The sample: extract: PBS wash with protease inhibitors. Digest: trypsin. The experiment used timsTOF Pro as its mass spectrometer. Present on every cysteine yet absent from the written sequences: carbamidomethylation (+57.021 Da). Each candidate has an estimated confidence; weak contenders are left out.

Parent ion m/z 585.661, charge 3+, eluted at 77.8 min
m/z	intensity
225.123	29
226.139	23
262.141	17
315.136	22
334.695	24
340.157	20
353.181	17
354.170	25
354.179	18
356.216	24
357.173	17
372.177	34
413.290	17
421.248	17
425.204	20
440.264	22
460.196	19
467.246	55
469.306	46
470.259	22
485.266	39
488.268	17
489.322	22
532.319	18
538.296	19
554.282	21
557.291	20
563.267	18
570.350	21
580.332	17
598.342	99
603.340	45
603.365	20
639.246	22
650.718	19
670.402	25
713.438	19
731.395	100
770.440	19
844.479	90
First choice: IIELELAEIQDLLDK
Probability: 99%
Also possible: none in contention
Modifications: none
Chemical formula: C79H135N17O27
Calculated mass: 1753.9713 Da
Explained intensity: 50%
Bonds covered: 7 of 14
Stretches of unproven order: I1-E3, L6-E8, D11-L13, D14-K15
Ion assignments:
225.123	29	unassigned
226.139	23	unassigned
262.141	17	y2
315.136	22	unassigned
334.695	24	unassigned
340.157	20	unassigned
353.181	17	unassigned
354.170	25	internal ELE-H2O
354.179	18	unassigned
356.216	24	b3
357.173	17	unassigned
372.177	34	internal ELE
413.290	17	unassigned
421.248	17	unassigned
425.204	20	unassigned
440.264	22	unassigned
460.196	19	unassigned
467.246	55	unassigned
469.306	46	b4
470.259	22	internal IQDL
485.266	39	internal IELE
488.268	17	unassigned
489.322	22	unassigned
532.319	18	unassigned
538.296	19	unassigned
554.282	21	unassigned
557.291	20	unassigned
563.267	18	unassigned
570.350	21	a5
580.332	17	b5-H2O
598.342	99	b5
603.340	45	y5
603.365	20	unassigned
639.246	22	unassigned
650.718	19	unassigned
670.402	25	unassigned
713.438	19	unassigned
731.395	100	y6
770.440	19	unassigned
844.479	90	y7